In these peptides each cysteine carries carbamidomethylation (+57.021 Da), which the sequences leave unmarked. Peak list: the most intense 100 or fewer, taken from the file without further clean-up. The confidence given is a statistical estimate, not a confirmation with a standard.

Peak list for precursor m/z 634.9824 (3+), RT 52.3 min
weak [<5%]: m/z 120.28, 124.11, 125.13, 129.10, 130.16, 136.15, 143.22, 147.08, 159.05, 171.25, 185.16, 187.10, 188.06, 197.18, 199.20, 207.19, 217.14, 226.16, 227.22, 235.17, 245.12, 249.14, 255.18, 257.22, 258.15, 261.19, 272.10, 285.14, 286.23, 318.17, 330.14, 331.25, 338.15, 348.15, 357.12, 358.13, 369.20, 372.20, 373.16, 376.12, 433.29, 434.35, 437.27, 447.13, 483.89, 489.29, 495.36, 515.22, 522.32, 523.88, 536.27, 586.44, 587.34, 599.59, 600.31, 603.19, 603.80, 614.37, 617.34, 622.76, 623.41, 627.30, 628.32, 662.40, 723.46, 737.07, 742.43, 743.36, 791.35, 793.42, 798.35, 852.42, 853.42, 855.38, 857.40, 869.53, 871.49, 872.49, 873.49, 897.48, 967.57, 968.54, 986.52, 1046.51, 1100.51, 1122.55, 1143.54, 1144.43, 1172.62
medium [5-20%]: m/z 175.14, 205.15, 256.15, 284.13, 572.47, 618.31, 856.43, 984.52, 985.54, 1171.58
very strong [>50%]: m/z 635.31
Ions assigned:
175.14 y1
489.29 y4
723.46 y6
852.42 y7
495.36 y8(2+)
1046.51 y9
523.88 y9(2+)
1143.54 y10
572.47 y10(2+)
622.76 y11(2+)
737.07 y13(2+)
793.42 y14(2+)
205.15 b2
318.17 b3
187.10 b2-H2O
120.28 imm. F
853.42 y7+i
1144.43 y10+i
Call: GM[+15.9949]LIIDTPGHESFSNLR (near certain)
Mods: oxidation on M2; Molecular formula: C82H131N23O27S; Precursor mass error: -2.7 ppm; Source protein: Eukaryotic translation initiation factor 5B (EIF5B, O60841); Residues: 697-713; Taxon: Homo sapiens; Cleavage: one end was not made by the enzyme; Order taken from the database: G1-M2, I5-D6, S12-F13, S14-L16

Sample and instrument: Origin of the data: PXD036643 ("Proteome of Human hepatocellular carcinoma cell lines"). Sample species: Homo sapiens. Sample conditions: run type: fraction series; strain: HCCLM3; material: cultured cells; health: hepatocellular carcinoma; medium: DMEM with 10% fetal bovine serum; extract: whole-cell lysate tryptic peptides, high-pH reversed-phase fractionated; fraction: 5. The sample was digested using trypsin. Fragmentation: HCD; instrument: Q Exactive HF. Low-resolution MS/MS; allow 0.5 m/z on fragment masses.